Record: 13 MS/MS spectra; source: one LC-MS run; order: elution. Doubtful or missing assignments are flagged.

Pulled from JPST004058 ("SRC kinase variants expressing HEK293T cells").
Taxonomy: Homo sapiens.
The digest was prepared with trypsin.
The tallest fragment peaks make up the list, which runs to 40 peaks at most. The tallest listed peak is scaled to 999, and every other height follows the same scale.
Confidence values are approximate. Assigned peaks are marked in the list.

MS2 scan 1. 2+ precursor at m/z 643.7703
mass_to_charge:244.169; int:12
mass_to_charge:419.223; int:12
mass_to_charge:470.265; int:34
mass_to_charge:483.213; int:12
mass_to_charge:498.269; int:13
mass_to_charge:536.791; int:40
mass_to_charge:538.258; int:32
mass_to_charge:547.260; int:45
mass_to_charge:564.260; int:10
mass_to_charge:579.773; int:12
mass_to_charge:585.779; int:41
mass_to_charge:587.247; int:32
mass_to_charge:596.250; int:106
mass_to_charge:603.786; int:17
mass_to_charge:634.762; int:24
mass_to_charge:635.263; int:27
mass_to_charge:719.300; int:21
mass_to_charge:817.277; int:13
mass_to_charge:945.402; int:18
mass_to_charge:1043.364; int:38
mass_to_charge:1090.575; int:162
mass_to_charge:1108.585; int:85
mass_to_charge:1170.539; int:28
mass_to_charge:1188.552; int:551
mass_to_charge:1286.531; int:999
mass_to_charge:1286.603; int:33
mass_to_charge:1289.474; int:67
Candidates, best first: unassigned

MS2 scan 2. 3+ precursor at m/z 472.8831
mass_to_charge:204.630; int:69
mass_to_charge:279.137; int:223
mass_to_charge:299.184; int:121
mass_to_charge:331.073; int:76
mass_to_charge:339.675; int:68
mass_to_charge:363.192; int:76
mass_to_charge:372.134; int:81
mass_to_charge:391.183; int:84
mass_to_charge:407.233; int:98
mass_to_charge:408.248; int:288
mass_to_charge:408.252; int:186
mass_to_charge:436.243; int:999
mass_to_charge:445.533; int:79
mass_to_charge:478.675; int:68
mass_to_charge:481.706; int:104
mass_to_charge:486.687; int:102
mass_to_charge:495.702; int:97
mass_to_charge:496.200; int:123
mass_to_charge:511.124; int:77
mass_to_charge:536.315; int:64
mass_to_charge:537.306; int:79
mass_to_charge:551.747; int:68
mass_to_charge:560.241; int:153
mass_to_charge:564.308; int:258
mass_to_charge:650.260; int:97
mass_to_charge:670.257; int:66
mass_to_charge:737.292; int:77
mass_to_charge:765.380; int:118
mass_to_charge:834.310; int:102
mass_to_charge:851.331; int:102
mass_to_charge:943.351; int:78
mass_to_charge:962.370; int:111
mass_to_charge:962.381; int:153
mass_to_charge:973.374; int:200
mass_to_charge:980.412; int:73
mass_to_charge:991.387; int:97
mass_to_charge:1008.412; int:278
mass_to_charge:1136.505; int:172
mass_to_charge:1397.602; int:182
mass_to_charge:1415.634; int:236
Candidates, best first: no confident match

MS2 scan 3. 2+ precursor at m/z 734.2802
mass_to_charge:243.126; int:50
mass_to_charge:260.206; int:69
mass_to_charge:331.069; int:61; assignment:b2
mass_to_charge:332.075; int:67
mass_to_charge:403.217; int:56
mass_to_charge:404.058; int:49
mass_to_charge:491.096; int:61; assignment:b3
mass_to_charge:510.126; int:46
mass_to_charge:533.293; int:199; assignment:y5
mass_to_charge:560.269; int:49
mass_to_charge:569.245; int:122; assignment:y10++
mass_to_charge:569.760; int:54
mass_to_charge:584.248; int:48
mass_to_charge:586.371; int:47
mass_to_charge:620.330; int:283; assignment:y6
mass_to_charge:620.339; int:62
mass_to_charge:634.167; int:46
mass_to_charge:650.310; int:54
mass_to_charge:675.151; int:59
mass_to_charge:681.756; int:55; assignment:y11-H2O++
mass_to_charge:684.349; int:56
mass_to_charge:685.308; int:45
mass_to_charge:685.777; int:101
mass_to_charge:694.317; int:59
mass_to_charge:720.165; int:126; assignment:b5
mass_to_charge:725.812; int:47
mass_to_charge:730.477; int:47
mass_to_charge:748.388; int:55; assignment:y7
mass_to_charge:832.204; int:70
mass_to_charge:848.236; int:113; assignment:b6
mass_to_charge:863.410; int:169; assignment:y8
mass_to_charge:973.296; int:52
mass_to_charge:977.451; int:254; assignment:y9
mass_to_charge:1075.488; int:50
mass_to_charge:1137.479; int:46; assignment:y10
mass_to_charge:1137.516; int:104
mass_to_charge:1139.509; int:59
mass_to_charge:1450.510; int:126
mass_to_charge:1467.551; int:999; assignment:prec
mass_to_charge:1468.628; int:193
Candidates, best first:
  SY(ph)C(cam)NDQSTGDIK, probability 0.98
Modifications: phosphorylation on Y2 and carbamidomethylation on C3
Molecular formula: C55H87N16O27PS
Mass error: +5.0 ppm
Backbone bonds with an ion: 6 of 11
Species: Homo sapiens
Order taken from the database: S1-Y2, T8-K12

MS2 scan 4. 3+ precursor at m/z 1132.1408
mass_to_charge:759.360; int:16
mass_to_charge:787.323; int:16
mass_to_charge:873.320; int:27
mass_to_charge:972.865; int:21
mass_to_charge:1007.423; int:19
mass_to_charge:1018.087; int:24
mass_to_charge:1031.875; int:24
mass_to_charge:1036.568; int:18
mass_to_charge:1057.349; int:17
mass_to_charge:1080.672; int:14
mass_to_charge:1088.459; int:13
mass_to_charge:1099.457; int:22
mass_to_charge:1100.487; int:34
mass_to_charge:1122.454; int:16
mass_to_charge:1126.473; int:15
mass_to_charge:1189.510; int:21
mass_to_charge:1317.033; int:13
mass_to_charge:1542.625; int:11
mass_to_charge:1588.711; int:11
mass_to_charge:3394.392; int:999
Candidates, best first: unassigned

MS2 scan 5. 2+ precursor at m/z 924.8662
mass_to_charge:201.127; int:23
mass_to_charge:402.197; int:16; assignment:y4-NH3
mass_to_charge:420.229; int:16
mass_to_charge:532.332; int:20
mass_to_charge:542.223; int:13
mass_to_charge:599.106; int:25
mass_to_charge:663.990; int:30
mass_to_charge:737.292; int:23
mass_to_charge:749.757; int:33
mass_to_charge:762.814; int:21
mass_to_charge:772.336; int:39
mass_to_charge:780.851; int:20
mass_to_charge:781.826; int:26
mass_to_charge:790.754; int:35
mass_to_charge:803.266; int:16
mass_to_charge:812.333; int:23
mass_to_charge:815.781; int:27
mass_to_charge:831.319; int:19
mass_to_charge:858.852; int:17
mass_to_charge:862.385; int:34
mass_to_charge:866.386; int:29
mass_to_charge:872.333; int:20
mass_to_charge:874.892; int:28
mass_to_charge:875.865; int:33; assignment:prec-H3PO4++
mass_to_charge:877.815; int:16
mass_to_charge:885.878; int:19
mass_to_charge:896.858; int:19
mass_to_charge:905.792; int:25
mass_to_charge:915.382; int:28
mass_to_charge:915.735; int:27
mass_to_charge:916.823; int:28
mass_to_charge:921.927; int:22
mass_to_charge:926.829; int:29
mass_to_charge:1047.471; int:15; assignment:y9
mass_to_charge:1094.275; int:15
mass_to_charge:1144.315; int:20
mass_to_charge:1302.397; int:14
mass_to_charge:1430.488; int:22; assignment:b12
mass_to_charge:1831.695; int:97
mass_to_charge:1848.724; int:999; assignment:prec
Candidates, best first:
  (pyro)-QSDQDMNHS(ph)PNIQSGK, probability 0.55

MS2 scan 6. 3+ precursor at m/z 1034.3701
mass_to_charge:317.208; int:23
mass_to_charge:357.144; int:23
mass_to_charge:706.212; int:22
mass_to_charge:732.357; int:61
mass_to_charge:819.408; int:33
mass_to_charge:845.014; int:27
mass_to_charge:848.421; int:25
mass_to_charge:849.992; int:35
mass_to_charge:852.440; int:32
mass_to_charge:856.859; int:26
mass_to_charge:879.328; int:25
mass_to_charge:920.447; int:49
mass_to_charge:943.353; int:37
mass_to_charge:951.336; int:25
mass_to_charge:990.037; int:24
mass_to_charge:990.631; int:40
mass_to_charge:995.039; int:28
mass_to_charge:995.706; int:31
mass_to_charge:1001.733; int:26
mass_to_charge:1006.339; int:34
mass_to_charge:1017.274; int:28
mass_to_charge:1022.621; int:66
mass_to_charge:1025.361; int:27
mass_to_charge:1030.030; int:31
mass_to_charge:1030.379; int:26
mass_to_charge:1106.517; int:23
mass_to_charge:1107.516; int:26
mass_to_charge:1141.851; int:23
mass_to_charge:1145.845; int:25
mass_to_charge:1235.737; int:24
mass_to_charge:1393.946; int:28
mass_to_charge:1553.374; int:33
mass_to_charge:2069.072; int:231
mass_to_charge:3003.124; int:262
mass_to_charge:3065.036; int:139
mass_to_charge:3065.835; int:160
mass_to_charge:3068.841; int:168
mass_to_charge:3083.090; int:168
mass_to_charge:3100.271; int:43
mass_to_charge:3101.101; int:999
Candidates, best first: unassigned

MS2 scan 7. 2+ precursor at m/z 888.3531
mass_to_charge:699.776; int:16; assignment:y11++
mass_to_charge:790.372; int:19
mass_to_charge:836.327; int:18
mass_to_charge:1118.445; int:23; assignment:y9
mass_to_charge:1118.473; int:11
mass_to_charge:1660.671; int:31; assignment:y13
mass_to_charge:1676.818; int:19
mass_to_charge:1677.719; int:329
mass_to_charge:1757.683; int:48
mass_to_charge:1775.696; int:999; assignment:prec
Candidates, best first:
  DVYLS(ph)PRDDGY(ph)STK, probability 0.30
  DVYLS(ph)PRDDGYS(ph)TK, probability 0.15
  DVYLS(ph)PRDDGYST(ph)K, probability 0.05
  DVY(ph)LSPRDDGY(ph)STK, probability 0.05

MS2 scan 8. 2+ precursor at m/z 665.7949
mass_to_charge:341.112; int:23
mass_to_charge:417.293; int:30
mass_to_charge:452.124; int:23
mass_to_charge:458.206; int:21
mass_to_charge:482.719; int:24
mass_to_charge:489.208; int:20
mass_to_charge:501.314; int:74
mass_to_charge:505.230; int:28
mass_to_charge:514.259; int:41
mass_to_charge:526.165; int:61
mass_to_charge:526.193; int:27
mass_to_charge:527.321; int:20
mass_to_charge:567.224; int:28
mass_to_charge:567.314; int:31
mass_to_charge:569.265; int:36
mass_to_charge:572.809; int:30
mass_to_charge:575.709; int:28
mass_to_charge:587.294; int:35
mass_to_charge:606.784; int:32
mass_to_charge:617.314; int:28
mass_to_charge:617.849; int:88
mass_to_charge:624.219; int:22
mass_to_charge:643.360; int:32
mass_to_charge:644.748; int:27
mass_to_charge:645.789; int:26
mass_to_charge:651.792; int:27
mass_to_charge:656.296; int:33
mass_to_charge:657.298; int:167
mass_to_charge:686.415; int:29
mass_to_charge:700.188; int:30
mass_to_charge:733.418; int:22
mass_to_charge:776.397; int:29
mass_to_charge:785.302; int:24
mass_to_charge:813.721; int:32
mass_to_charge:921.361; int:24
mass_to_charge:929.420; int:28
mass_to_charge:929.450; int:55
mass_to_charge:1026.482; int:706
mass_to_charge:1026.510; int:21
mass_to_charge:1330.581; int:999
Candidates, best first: no confident match

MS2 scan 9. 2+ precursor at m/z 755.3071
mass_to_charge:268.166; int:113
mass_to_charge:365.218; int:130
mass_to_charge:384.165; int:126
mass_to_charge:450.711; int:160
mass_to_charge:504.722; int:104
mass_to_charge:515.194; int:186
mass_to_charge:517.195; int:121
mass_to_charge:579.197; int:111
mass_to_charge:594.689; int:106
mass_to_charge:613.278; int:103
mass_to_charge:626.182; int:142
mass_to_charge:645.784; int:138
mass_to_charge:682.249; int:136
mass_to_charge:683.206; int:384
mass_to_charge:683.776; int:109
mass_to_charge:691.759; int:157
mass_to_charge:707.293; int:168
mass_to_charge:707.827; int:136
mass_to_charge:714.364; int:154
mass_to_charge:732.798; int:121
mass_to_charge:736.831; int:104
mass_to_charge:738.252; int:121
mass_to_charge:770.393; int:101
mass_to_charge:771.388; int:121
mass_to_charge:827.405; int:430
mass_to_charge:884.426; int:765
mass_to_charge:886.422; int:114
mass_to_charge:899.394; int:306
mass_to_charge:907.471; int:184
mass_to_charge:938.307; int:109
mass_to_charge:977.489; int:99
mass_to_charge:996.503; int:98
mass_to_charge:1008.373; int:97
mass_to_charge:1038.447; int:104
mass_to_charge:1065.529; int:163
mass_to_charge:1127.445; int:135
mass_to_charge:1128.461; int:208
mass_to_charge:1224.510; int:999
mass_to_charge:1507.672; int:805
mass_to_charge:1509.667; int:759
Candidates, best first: unknown

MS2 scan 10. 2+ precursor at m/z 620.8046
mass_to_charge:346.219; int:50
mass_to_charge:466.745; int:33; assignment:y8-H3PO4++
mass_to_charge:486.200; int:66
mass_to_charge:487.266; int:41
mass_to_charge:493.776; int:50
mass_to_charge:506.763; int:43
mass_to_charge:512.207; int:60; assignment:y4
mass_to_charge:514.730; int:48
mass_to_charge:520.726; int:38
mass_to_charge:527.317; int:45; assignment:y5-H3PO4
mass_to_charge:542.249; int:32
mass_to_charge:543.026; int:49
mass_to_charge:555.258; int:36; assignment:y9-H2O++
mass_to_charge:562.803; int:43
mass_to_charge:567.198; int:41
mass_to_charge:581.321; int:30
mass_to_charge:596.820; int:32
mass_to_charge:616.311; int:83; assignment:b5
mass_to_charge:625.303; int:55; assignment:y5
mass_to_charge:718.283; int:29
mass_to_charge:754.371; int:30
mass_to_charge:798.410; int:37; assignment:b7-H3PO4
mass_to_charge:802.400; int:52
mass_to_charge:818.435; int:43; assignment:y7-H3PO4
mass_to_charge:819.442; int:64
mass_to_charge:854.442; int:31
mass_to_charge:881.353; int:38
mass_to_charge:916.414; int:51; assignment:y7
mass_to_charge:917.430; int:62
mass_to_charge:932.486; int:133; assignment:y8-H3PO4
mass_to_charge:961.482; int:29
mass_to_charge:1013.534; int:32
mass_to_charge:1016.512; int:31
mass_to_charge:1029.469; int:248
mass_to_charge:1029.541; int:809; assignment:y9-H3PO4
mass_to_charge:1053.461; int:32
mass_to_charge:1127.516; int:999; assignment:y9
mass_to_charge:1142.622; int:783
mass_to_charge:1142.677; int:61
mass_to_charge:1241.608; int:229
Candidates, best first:
  IPNYQLS(ph)PTK, probability 0.85
  IPNYQLSPT(ph)K, probability 0.10
Modifications: phosphorylation on S7
Molecular formula: C53H86N13O19P
Mass error: +3.7 ppm
Backbone bonds with an ion: 4 of 9
Species: Homo sapiens
Order taken from the database: P2-N3, Y4-Q5, S7-K10

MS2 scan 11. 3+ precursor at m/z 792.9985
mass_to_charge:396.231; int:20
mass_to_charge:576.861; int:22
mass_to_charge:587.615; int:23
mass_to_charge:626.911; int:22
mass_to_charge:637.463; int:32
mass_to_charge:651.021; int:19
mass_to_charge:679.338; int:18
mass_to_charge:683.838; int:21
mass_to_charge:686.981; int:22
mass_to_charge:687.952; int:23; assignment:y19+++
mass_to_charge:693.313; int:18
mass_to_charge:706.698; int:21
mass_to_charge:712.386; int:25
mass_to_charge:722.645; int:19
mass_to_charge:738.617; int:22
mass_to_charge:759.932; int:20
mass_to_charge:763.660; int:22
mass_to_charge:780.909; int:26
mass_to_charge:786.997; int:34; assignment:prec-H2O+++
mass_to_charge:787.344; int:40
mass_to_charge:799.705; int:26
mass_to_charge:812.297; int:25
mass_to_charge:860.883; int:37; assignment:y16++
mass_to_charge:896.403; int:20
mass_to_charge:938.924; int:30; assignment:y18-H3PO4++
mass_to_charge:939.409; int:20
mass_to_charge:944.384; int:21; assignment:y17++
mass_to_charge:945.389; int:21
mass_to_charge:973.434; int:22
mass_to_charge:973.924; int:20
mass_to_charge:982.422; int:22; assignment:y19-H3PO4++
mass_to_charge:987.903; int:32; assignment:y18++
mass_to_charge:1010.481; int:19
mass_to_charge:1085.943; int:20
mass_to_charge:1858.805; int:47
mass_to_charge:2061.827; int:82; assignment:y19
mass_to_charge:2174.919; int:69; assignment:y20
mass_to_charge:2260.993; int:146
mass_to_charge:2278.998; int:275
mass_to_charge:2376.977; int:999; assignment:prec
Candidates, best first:
  SDLSSS(ph)SGSLSLSHGSSS(ph)LEHR, probability 0.10
  SDLSSS(ph)SGSLSLSHGSS(ph)SLEHR, probability 0.10
  SDLSSS(ph)SGSLSLSHGS(ph)SSLEHR, probability 0.10
  SDLSSS(ph)SGSLSLS(ph)HGSSSLEHR, probability 0.05

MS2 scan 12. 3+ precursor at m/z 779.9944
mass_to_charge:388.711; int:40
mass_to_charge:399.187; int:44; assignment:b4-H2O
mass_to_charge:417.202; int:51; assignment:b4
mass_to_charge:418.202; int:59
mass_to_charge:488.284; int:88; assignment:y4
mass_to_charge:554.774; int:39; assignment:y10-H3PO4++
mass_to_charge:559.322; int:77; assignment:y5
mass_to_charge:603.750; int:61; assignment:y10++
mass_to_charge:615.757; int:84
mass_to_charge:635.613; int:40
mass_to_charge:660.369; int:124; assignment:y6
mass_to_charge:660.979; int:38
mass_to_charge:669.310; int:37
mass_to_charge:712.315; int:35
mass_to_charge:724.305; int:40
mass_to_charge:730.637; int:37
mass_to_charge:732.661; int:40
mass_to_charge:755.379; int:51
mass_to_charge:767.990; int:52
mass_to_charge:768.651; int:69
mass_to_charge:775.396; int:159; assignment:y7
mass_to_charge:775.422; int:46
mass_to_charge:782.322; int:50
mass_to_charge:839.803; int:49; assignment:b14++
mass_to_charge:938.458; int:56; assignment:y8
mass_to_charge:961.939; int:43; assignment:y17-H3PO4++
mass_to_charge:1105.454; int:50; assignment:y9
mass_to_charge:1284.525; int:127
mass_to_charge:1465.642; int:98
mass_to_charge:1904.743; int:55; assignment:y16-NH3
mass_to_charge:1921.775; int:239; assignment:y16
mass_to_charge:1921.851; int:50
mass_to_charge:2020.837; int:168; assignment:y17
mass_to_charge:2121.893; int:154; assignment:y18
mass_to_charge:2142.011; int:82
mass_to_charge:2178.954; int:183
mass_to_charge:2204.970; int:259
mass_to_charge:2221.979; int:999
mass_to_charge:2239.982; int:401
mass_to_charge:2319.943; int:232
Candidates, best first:
  DTTVISHS(ph)PNTS(ph)YDTALEAR, probability 0.70
  DTTVIS(ph)HSPNTS(ph)YDTALEAR, probability 0.20
Species: Homo sapiens

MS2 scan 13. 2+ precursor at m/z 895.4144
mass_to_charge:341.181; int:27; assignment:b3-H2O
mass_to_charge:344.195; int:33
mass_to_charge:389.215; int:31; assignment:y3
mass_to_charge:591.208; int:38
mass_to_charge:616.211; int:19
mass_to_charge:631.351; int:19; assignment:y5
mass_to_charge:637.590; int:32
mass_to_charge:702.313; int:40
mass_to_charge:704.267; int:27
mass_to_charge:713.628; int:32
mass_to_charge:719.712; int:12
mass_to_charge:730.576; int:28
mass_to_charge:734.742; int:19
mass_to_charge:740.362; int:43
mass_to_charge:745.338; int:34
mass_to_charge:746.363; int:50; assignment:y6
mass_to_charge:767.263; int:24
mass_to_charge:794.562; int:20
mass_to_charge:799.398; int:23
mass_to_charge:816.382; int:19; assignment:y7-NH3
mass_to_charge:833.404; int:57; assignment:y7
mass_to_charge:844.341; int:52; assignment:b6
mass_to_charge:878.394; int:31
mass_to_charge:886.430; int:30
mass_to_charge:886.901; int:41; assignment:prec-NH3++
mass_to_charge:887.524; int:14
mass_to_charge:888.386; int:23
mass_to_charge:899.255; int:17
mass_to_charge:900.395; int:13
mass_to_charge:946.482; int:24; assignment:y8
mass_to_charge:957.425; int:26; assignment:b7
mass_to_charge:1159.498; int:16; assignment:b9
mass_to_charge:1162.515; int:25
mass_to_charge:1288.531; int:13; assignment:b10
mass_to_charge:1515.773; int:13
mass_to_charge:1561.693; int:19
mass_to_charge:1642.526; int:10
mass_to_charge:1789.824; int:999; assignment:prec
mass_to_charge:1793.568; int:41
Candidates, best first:
  TKEY(ph)ELLSDELNQK, probability 0.90
Modifications: phosphorylation on Y4
Molecular formula: C74H121N18O31P
Mass error: -2.2 ppm
Backbone bonds with an ion: 6 of 13
Species: Homo sapiens
Order taken from the database: T1-L6, N12-K14